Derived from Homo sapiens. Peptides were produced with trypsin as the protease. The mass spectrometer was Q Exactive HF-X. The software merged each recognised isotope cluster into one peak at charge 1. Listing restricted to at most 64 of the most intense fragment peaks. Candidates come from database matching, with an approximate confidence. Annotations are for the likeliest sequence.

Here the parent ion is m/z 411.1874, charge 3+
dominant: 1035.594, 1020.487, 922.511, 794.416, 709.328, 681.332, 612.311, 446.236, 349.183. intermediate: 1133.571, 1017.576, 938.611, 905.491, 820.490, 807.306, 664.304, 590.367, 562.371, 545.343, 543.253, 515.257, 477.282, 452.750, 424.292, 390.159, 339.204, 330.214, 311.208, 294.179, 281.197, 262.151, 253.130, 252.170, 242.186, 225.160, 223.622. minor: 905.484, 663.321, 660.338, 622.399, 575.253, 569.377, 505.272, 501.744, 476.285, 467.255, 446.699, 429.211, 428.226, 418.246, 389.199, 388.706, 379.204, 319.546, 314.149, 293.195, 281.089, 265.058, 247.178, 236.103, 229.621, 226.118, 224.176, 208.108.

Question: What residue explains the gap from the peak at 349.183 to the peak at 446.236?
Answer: It works out to 97.053, which fits proline (P) (residue mass 97.053).

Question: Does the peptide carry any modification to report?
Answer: Yes, phosphorylation on S4 and phosphorylation on S6.

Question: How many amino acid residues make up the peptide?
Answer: It contains 10 residues.

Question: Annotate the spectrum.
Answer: 262.151 y2 | 349.183 y3 | 446.236 y4 | 223.622 y4²⁺ | 242.186 b2 | 428.226 y4-H2O | 429.211 y4-NH3 | 515.257 y5-H3PO4 | 612.311 y6-H3PO4 | 390.159 y7-H3PO4²⁺ | 446.699 y8-H3PO4²⁺ | 1020.487 y9-H3PO4 | 224.176 b2-H2O | 225.160 b2-NH3 | 424.292 b4-H3PO4

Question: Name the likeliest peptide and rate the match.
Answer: LKLS[Phospho]PS[Phospho]PSSR
Assignment confidence: 99%

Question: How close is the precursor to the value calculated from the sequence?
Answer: m/z (calc) = 411.1876; error = -0.6 ppm.

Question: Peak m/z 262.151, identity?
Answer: Ion y2 is the peak at m/z 262.151: the last 2 residues (SR), charge 1+.